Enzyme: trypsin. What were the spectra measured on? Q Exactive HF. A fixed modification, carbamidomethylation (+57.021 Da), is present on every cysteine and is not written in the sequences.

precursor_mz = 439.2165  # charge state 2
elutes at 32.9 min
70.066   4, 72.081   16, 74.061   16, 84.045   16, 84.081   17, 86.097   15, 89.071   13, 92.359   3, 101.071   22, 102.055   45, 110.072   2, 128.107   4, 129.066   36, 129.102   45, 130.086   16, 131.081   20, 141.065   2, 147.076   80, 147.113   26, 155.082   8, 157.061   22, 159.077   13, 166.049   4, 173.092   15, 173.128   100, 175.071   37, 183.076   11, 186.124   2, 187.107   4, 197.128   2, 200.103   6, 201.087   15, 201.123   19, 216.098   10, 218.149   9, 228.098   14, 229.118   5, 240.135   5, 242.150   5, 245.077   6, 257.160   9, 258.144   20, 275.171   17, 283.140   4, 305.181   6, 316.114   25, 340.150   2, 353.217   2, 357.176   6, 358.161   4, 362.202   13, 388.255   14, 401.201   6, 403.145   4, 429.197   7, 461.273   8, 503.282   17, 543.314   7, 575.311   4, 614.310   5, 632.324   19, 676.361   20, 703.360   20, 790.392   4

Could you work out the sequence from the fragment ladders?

Precursor record: m/z 439.2165 | charge 2+ | neutral mass 876.418 Da.

y series, read from the C-terminus, beginning at water plus a proton (19.018):
y1 147.113: +128.095 = K
y2 275.171: +128.058 = Q
y3 388.255: +113.084 = L/I
y4 503.282: +115.027 = D
y5 632.324: +129.042 = E
y6 703.360: +71.036 = A
y7 790.392: +87.032 = S
MH+ exceeds the last y ion by 87.03, corresponding to S

Match = SSAEDLQK, mass (calc.) = 876.419 Da. Note that the steps do not separate L from I.

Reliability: 99%
Annotation:
a2 147.076
y1-H2O 129.102
imm. E 102.055
b2 175.071
y1 147.113
int. AED 316.114
imm. Q 101.071
b2-H2O 157.061
y6 703.360
y2-NH3 258.144
y5 632.324
imm. K-NH3 84.081
y4 503.282
y2 275.171
imm. E-H2O 84.045
y1-NH3 130.086
imm. L/I 86.097
b3-H2O 228.098
y3 388.255
y2-H2O 257.160
int. AEDL 429.197
int. DLQ 357.176
y5-H2O 614.310
int. EDL 358.161
int. SAED 403.145
y7 790.392
int. EDL-H2O 340.150
Probably co-isolated: TVTNVGSAK (2+, m/z 438.74): b2 201.123, y2 218.149, y3 305.181, y4 362.202, y5 461.273, y6 575.311, y7 676.361